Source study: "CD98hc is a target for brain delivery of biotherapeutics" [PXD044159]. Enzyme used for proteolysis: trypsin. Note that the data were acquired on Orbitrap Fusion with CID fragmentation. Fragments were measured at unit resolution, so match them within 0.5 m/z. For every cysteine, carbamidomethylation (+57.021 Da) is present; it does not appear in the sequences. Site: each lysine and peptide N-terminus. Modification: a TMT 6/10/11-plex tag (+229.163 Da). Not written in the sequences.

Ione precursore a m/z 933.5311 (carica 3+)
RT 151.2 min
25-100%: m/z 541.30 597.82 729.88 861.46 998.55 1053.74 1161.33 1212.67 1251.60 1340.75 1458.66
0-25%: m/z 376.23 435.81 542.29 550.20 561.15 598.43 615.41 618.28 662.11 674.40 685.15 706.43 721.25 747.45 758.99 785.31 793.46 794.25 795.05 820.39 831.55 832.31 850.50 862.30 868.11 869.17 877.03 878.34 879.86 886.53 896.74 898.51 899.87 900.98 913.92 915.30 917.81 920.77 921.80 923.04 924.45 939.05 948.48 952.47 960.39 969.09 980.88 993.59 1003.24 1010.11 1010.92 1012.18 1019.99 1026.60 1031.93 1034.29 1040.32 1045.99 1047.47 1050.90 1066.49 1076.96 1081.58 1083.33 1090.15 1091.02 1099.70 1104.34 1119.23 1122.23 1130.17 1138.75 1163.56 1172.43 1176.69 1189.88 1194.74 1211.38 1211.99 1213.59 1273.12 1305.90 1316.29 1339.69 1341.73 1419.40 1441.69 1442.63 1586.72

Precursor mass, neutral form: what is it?
Neutral mass: 2797.571 Da; formula: (m/z − 1.00728) × 3.

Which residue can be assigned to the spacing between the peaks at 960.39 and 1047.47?
The two peaks differ by 87.08; this matches serine (S), residue mass 87.03.

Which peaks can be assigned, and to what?
y1+ (376.23), y3+ (561.15), y4+ (618.28), y12++ (729.88), y5+ (747.45), y14++ (850.50), y6+ (861.46), y6+ isotope (862.30), y7+ (960.39), b7+ (998.55), b17++ (1026.60), y8+ (1047.47), b8-H2O+ (1081.58), b18++ (1091.02), b21++ (1211.99), b9+ (1212.67), b9+ isotope (1213.59), b10+ (1340.75), b10+ isotope (1341.73), y12+ (1458.66), y13+ (1586.72)

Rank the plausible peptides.
LLVSDIQTIQPSLNSVNEGGQK
Posterior probability: 99%
Other candidates: n/a

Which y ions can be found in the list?
y1, y3, y4, y5, y6, y7, y8, y12, y13 and y14.

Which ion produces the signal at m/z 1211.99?
Ion b21++ is the peak at m/z 1211.99: the first 21 residues (LLVSDIQTIQPSLNSVNEGGQ), charge 2+.

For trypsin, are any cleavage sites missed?
Count: 0.